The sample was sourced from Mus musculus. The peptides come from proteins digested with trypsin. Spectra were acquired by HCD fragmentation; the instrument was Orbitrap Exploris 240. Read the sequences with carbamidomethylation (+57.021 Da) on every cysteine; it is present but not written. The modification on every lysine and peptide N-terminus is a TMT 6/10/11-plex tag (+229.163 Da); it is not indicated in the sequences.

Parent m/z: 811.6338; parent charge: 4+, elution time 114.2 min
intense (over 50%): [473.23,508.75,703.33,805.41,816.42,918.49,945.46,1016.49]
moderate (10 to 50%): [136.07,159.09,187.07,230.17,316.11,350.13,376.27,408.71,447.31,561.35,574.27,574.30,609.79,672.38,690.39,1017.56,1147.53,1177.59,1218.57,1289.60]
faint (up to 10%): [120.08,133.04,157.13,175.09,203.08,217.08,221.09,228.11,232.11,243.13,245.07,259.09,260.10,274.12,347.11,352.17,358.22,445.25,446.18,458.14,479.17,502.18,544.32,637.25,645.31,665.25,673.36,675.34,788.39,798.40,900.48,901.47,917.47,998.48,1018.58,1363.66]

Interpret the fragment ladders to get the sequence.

The neutral mass of the precursor (m/z 811.6338, 4+) is 3242.506 Da.

Here is the y series, read from the C-terminus and starting from water plus a proton (19.018):
y1 376.27: +357.25 = K(+229.16)
y2 447.31: +71.04 = A
y3 561.35: +114.04 = N
y4 690.39: +129.04 = E
y5 805.41: +115.02 = D
y6 918.49: +113.08 = L/I
y7 1017.56: +99.07 = V
y8 1177.59: +160.03 = C(+57.02)
y9 1363.66: +186.07 = W
The gap from the last y ion to the whole peptide (MH+) is 1879.85, which corresponds to an unread stretch

The b series is read from the N-terminus and starts from a proton (1.007):
b1 358.22: +357.21 = Q with the terminal +229.16
b2 445.25: +87.03 = S
b3 574.30: +129.05 = E
b4 703.33: +129.03 = E
b5 816.42: +113.09 = L/I
b6 945.46: +129.04 = E
b7 1016.49: +71.03 = A
b8 1147.53: +131.04 = M
b9 1218.57: +71.04 = A
b10 1289.60: +71.03 = A

From b 1289.60, y 1363.66 and the neutral mass: 591.26 = an unread stretch

The steps fix QSEELEAMAA<gap 591.26>WCVLDENAK, where a mass stands for residues that they leave open. Each L may be isoleucine.

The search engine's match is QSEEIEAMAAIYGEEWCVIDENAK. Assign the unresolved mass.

The gap of 591.26 is IYGEE, calculated 591.254.
The peptide's calculated mass is 3242.552 Da.

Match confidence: 99%
Annotated peaks: 376.27: y1 | 447.31: y2 | 561.35: y3 | 690.39: y4 | 805.41: y5 | 918.49: y6 | 1017.56: y7 | 1177.59: y8 | 1363.66: y9 | 358.22: b1 | 445.25: b2 | 574.30: b3 | 703.33: b4 | 816.42: b5 | 945.46: b6 | 1016.49: b7 | 1147.53: b8 | 1218.57: b9 | 1289.60: b10 | 544.32: y3-NH3 | 672.38: y4-H2O | 673.36: y4-NH3 | 788.39: y5-NH3 | 900.48: y6-H2O | 901.47: y6-NH3 | 798.40: b5-H2O | 998.48: b7-H2O | 675.34: a4 | 917.47: a6 | 175.09: AM-CO internal | 187.07: GE internal | 203.08: AM internal | 217.08: SE internal | 221.09: YG internal | 232.11: CV-CO internal | 243.13: EI internal | 245.07: DE internal | 259.09: EE internal | 260.10: CV internal | 274.12: AMA internal | 316.11: GEE internal | 347.11: WC internal | 350.13: YGE internal | 446.18: WCV internal | 479.17: YGEE internal | 502.18: GEEW internal | 133.04: imm(C(cam)) | 136.07: imm(Y) | 159.09: imm(W) | 230.17: whole tag